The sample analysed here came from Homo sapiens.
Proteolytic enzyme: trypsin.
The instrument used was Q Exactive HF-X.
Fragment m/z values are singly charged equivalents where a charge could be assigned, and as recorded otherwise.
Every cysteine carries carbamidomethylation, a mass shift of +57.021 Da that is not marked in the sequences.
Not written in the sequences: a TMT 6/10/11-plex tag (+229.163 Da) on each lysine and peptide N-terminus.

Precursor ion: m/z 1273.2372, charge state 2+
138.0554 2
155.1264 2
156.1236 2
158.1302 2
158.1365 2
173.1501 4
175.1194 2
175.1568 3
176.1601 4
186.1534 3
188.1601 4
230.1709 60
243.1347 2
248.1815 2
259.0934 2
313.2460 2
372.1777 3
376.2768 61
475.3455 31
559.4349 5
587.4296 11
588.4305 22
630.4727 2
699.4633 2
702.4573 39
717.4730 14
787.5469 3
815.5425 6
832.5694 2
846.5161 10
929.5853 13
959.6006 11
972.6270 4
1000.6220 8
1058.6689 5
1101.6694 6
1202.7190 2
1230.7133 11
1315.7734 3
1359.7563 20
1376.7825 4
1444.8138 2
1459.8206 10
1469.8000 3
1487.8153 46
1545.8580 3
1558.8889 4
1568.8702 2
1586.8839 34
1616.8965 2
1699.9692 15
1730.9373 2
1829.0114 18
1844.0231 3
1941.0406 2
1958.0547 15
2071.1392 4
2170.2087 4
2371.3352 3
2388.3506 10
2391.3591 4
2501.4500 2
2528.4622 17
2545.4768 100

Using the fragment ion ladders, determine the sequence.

Precursor m/z = 1273.2372, charge = 2+, neutral mass = 2544.460 Da.

Starting from water plus a proton (19.018), the y series reads from the C-terminus:
y1 376.2768: +357.2590 = K(+229.16)
y2 475.3455: +99.0687 = V
y3 588.4305: +113.0850 = L/I
y4 717.4730: +129.0425 = E
y5 846.5161: +129.0431 = E
y6 959.6006: +113.0845 = L/I
y7 1058.6689: +99.0683 = V
y9 1315.7734: +257.1045 = a gap that could be A + W, or E + Q
y10 1444.8138: +129.0404 = E
y11 1545.8580: +101.0442 = T
y12 1616.8965: +71.0385 = A
y13 1730.9373: +114.0408 = N
y14 1844.0231: +113.0858 = L/I
Last y ion to whole peptide (MH+): 701.44 = a gap that could be D + K(+229.16), after taking off the terminal +229.16

The b series is read from the N-terminus and starts from a proton (1.007):
b1 587.4296: +586.4223 = K(+229.16) with the terminal +229.16
b2 702.4573: +115.0277 = D
b3 815.5425: +113.0852 = L/I
b4 929.5853: +114.0428 = N
b5 1000.6220: +71.0367 = A
b6 1101.6694: +101.0474 = T
b7 1230.7133: +129.0439 = E
b8 1359.7563: +129.0430 = E
b9 1487.8153: +128.0590 = Q
b10 1586.8839: +99.0686 = V
b11 1699.9692: +113.0853 = L/I
b12 1829.0114: +129.0422 = E
b13 1958.0547: +129.0433 = E
b14 2071.1392: +113.0845 = L/I
b15 2170.2087: +99.0695 = V
Beyond the last b ion, up to the whole peptide (MH+, less water): 357.25 = K(+229.16)

The peptide matched here is KDINATEEQVLEEIVK; its mass is calculated as 2544.462 Da. The steps do not tell L from I, so the letters chosen there are not shown by the ladders.

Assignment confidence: 0.99
Peak identities:
whole tag	230.17
int(LE)	243.13
int(EE)	259.09
int(LEE)	372.18
y1	376.28
y2	475.35
a1	559.43
b1	587.43
y3	588.43
y4-18	699.46
b2	702.46
y4	717.47
a3	787.55
b3	815.54
y5	846.52
b4	929.59
y6	959.60
a5	972.63
b5	1000.62
y7	1058.67
b6	1101.67
a7	1202.72
b7	1230.71
y9	1315.77
b8	1359.76
y10	1444.81
a9	1459.82
b9-18	1469.80
b9	1487.82
y11	1545.86
a10	1558.89
b10-18	1568.87
b10	1586.88
y12	1616.90
b11	1699.97
y13	1730.94
b12	1829.01
y14	1844.02
b13-17	1941.04
b13	1958.05
b14	2071.14
b15	2170.21
precursor	2545.48